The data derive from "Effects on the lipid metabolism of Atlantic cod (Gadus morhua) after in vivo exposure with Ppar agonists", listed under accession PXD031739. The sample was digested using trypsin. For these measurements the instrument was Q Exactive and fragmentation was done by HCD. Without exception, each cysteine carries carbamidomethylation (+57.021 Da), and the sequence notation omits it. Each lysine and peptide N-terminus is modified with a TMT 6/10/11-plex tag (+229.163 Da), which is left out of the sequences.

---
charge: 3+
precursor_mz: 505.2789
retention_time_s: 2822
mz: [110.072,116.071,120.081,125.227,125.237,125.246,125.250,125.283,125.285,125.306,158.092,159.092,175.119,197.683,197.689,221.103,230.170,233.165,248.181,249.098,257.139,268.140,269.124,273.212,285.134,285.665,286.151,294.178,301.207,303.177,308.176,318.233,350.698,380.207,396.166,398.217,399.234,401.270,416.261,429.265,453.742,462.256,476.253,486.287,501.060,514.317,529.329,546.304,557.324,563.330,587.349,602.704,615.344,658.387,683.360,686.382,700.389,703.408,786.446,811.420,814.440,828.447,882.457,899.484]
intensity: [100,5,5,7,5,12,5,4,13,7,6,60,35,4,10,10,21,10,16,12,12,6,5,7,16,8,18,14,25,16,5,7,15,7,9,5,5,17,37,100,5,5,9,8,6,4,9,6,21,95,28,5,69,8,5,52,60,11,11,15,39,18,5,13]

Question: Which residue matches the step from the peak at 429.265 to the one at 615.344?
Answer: Gap 186.079: tryptophan (W), residue mass 186.079.

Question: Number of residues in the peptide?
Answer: Its length is 10 residues.

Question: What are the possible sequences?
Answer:
#1 AQWAQHFIQR (secure)

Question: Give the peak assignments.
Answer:
ion	m/z
y1	175.119
y2	303.177
y3	416.261
y4	563.330
y5	700.389
y5++	350.698
y6	828.447
y7	899.484
b1	301.207
b2	429.265
b3	615.344
b4	686.382
b5	814.440
b6++	476.253
y1-NH3	158.092
y2-NH3	286.151
y3-NH3	399.234
y4-NH3	546.304
y5-NH3	683.360
y6-NH3	811.420
y7-NH3	882.457
a1	273.212
a2	401.270
a3	587.349
a4	658.387
a5	786.446
internal-HF-CO	257.139
internal-HF	285.134
internal-HFI	398.217
imm(H)	110.072
imm(F)	120.081
imm(W)	159.092
intact tag	230.170

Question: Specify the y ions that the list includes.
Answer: y1, y2, y3, y4, y5, y6 and y7.